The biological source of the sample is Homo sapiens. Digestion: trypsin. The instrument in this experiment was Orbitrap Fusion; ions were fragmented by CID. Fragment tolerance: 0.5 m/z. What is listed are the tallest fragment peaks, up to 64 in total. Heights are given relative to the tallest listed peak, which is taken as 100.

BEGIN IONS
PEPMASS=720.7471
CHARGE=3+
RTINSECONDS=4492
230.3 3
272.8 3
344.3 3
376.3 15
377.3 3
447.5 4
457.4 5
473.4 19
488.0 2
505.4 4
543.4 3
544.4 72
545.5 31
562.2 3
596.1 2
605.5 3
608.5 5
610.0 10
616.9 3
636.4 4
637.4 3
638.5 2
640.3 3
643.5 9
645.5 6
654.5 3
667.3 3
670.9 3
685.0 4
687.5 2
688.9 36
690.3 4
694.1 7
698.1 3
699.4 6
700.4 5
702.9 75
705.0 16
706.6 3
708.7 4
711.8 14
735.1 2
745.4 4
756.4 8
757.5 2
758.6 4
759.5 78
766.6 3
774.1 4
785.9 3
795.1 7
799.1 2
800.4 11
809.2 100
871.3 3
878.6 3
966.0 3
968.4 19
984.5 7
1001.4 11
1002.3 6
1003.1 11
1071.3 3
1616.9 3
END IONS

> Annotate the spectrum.
- b10 2+, 809.2
- b9 2+, 759.5
- b8 2+, 702.9
- y3, 544.4
- y3 iso1, 545.5
- y1, 376.3
- b6 2+, 610.0
- y4, 643.5
- b7 2+, 645.5
- y2, 447.5
- y3 2+, 272.8
- b10, 1616.9
- y1 iso1, 377.3
- b4 2+, 488.0

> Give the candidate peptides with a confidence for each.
{"(+229.16)-WK(+229.16)NSDEADLVPAK(+229.16)": 0.99}